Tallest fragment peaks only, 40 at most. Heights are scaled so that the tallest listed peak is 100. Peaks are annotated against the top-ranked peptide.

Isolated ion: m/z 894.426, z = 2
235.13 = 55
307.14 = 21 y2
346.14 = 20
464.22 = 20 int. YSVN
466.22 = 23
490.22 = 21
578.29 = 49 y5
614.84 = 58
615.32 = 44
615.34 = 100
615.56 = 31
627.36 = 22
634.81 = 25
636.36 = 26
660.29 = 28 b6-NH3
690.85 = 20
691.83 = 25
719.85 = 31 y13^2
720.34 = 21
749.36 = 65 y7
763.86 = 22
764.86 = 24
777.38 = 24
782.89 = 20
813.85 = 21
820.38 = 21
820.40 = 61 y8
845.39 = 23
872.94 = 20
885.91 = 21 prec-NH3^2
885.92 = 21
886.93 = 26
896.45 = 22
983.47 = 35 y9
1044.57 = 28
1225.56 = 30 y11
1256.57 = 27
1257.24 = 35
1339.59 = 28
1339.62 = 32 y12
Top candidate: VYSVNNQYAGNSLAC(+57.02)K [0.99]
Modifications: carbamidomethylation on C15
Matched intensity: 32%
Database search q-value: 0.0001
Protein: Phosphoenolpyruvate carboxykinase [GTP] (pckG, A0ABY6HWC6)
Residues: 219-234
Organism: Candidatus Lokiarchaeum
Residues whose order the peaks leave open: V1-S3, N6-Q7, G10-N11, S12-A14, C15-K16

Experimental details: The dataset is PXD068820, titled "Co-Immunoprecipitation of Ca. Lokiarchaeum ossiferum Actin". Sample origin: Candidatus Lokiarchaeum ossiferum. The sample: material: formaldehyde-crosslinked cell lysate; treatment: anti-Lokiactin antibody pull-down; extract: immunoprecipitation, on-bead digest. Peptides were produced with trypsin as the protease. Instrument = timsTOF HT.